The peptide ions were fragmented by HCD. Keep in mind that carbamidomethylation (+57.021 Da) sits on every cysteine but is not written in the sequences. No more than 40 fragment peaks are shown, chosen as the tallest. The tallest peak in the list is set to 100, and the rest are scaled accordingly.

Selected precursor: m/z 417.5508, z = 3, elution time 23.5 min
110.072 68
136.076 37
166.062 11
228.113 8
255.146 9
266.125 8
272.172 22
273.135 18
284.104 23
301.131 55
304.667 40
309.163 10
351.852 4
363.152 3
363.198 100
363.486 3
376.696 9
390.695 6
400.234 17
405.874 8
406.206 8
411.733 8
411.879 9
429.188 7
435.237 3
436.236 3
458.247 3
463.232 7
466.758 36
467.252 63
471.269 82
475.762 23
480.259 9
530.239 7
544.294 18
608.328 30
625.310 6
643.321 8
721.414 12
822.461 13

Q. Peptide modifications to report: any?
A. No, none.

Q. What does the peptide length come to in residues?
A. It has 10 residues.

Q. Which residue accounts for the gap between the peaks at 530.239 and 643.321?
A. The step is 113.082; leucine or isoleucine (L/I) has residue mass 113.084 and matches it.

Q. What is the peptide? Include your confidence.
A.
  YHQTLHAQPR, 99%

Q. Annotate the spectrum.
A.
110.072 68 imm(H)
136.076 37 imm(Y)
166.062 11 unknown
228.113 8 unknown
255.146 9 y(2)-17
266.125 8 HQ internal
272.172 22 y(2)
273.135 18 a(2)
284.104 23 unknown
301.131 55 b(2)
304.667 40 y(5)^2
309.163 10 unknown
351.852 4 unknown
363.152 3 unknown
363.198 100 y(9)^3
363.486 3 unknown
376.696 9 unknown
390.695 6 b(6)^2
400.234 17 y(3)
405.874 8 unknown
406.206 8 unknown
411.733 8 y(7)^2
411.879 9 precursor-17^3
429.188 7 b(3)
435.237 3 unknown
436.236 3 unknown
458.247 3 unknown
463.232 7 unknown
466.758 36 y(8)-18^2
467.252 63 y(8)-17^2
471.269 82 y(4)
475.762 23 y(8)^2
480.259 9 HQTL internal
530.239 7 b(4)
544.294 18 y(9)^2
608.328 30 y(5)
625.310 6 b(5)-18
643.321 8 b(5)
721.414 12 y(6)
822.461 13 y(7)